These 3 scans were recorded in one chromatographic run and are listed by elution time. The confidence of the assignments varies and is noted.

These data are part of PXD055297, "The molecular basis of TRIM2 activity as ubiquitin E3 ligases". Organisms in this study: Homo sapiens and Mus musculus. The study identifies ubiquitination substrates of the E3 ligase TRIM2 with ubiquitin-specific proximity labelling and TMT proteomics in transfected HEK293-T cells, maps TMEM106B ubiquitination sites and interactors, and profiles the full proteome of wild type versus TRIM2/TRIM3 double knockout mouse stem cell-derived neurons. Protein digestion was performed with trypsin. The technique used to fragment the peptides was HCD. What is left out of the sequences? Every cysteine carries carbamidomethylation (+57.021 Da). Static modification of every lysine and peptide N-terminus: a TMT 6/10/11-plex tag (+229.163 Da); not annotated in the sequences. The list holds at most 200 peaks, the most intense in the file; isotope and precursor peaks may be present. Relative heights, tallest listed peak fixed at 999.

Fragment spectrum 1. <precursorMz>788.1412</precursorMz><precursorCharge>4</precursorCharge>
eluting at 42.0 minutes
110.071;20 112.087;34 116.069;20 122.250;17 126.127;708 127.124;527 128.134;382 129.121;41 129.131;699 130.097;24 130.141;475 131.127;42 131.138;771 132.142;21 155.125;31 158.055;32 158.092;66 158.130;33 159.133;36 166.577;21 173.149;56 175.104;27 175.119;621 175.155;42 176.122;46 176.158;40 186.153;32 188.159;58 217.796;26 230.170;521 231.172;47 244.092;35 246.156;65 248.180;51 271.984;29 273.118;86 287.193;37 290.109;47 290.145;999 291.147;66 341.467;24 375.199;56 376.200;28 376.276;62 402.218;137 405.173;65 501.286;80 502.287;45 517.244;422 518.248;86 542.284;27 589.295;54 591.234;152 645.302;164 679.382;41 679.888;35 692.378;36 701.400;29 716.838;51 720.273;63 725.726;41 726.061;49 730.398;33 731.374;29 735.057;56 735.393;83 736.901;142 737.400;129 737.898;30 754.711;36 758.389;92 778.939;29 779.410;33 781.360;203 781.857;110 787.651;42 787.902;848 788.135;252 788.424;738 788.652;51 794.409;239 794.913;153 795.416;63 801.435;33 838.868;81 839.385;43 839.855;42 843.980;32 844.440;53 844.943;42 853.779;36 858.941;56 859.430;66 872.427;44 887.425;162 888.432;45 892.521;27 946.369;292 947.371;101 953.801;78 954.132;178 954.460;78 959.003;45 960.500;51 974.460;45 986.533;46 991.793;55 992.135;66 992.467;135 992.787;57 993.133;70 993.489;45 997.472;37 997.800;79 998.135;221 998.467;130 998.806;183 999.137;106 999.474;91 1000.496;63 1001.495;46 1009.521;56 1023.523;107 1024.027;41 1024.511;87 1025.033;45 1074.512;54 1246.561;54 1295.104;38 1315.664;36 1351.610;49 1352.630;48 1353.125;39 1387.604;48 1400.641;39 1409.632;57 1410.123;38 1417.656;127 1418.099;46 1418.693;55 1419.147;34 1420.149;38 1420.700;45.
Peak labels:
  175.119 y1+ +R
  290.145 y2+ +D
  405.173 y3+ +D
  591.234 y5+ +GE
  720.273 y6+ +E
  946.369 y8+ +PE
  716.838 y10++ +KE
  781.360 y11++ +E
  838.868 y12++ +D
  754.711 y15+++ +LKD
  287.193 b1+ +G
  402.218 b2+ +D
  517.244 b3+ +D
  645.302 b4+ +Q
  758.389 b5+ +L
  887.425 b6+ +E
  1000.496 b7+ +L
  679.382 b8++ +K
  736.901 b9++ +D
  794.409 b10++ +D
  858.941 b11++ +E
  735.057 b13+++ +KE
  953.801 b19+++
  158.092 y1-NH3+
  273.118 y2-NH3+
  859.430 a6+
  244.092 int(DQ)
  701.400 int(LKDD)
  731.374 int(DEKE)
  112.087 immonium R-NH3
  230.170 whole tag
  126.127 reporter ion
  127.124 reporter ion
  128.134 reporter ion
  129.131 reporter ion
  130.141 reporter ion
  131.138 reporter ion
  132.142 reporter ion iso1
  176.122 y1+ iso1
  231.172 whole tag iso1
  291.147 y2+ iso1
  518.248 b3+ iso1
  679.888 b8++ iso1
  735.393 b13+++ iso1
  737.400 b9++ iso1
  737.898 b9++ iso2
  781.857 y11++ iso1
  794.913 b10++ iso1
  795.416 b10++ iso2
  888.432 b6+ iso1
  947.371 y8+ iso1
  954.132 b19+++ iso1
  954.460 b19+++ iso2
  1001.495 b7+ iso1
First choice: GDDQLELKDDEKEPEEGEDDR picked at isotope +1 0.99
Theoretical neutral mass: 3147.5300 Da
Intensity explained: 61%
Protein's organism: Mus musculus
Order not shown by the fragments: K12-E13, P14-E15, G17-E18

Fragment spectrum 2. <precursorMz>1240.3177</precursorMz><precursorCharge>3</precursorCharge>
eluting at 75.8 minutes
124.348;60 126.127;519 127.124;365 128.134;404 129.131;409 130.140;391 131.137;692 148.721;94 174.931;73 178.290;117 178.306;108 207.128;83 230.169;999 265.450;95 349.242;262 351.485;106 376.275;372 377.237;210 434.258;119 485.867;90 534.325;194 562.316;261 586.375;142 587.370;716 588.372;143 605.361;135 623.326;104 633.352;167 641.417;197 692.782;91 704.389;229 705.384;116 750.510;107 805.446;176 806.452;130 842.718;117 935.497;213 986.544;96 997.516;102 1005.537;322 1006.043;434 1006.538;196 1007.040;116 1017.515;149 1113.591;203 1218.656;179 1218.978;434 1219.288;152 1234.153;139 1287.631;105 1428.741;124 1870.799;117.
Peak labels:
  376.275 y1+ +K
  587.370 y3+ +PN
  377.237 b1+ +F
  434.258 b2+ +G
  562.316 b3+ +Q
  633.352 b4+ +A
  704.389 b5+ +A
  1017.515 b8-CH4SO+
  349.242 a1+
  534.325 a3+
  605.361 a4+
  230.169 whole tag
  126.127 reporter ion
  127.124 reporter ion
  128.134 reporter ion
  129.131 reporter ion
  130.140 reporter ion
  131.137 reporter ion
  588.372 y3+ iso1
First choice: FGQAATM[+15.9949]EGIGAIGGTPPAFNRPAPGAEFAPNK picked at isotope +2 0.45 / FGQAATM[+15.9949]EGIGAIGGTPPAFN[+0.9840]RPAPGAEFAPNK picked at isotope +1 0.20 / FGQAATMEGIGAIGGTPPAFNRPAP[+15.9949]GAEFAPNK picked at isotope +2 0.20
Protein's organism: Mus musculus

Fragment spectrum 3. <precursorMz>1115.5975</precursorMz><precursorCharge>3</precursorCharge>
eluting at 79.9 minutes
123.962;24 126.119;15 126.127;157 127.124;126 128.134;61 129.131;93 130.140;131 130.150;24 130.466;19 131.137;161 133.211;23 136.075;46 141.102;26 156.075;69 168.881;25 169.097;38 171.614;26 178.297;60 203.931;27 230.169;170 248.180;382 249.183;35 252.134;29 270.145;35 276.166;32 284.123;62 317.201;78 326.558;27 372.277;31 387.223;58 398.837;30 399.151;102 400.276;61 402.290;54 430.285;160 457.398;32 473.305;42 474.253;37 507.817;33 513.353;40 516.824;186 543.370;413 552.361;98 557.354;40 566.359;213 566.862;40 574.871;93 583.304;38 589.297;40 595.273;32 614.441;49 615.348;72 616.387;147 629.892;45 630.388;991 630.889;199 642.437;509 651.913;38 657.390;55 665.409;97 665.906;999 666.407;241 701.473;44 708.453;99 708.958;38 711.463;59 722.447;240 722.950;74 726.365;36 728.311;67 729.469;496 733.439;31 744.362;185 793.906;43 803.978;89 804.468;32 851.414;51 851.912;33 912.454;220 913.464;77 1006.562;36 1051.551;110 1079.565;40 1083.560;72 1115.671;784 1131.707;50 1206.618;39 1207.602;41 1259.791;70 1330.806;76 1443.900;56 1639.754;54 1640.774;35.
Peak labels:
  156.075 y1+ +H
  744.362 y7+
  912.454 y9+ +PA
  1639.754 y16+
  473.305 b5++
  516.824 b6++ +S
  1131.707 b7+ +V
  566.359 b7++
  630.388 b8++ +Q
  1330.806 b9+ +A
  665.906 b9++
  1443.900 b10+ +I
  722.447 b10++
  803.978 b11++ +Y
  507.817 b6-H2O++
  557.354 b7-H2O++
  657.390 b9-NH3++
  141.102 int(PA-CO)
  169.097 int(PA)
  252.134 int(PAT-H2O)
  270.145 int(PAT)
  284.123 int(PAD)
  399.151 int(PADD)
  589.297 int(PATTFA)
  136.075 immonium Y
  230.169 whole tag
  126.119 reporter ion
  126.127 reporter ion
  127.124 reporter ion
  128.134 reporter ion
  129.131 reporter ion
  130.140 reporter ion
  131.137 reporter ion
  566.862 b7++ iso1
  630.889 b8++ iso1
  666.407 b9++ iso1
  722.950 b10++ iso1
  913.464 y9+ iso1
First choice: KGSITSVQAIYVPADDLTDPAPATTFAH 0.90
Theoretical neutral mass: 3343.7706 Da
Error: +0.0 ppm
Intensity explained: 52%
Specificity: one end was not made by the enzyme
Order not shown by the fragments: K1-T5, P13-D19, P20-A21, P22-A27